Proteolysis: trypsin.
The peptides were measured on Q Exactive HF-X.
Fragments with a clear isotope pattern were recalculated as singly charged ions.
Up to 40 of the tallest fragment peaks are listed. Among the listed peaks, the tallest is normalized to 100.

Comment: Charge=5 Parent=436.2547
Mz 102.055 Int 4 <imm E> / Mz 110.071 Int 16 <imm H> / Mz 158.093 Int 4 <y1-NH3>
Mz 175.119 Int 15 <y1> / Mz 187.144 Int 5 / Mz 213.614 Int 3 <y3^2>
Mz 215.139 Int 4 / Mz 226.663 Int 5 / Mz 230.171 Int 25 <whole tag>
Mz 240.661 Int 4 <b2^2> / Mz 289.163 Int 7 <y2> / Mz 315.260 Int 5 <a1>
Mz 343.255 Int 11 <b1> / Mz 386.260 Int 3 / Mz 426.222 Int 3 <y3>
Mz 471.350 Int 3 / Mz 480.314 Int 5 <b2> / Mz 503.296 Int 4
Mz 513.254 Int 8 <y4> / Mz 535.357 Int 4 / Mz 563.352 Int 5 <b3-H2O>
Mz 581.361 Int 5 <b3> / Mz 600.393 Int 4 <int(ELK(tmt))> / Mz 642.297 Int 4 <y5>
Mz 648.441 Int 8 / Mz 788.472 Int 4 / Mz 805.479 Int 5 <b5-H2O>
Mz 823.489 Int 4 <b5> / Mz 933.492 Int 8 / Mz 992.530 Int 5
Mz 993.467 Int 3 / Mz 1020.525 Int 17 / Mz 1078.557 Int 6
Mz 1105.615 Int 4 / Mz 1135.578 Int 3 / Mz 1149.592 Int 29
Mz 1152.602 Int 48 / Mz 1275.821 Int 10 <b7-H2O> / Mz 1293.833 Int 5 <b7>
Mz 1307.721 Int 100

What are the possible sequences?
(tmt)-IHTLELK(tmt)LEESHNR, 99%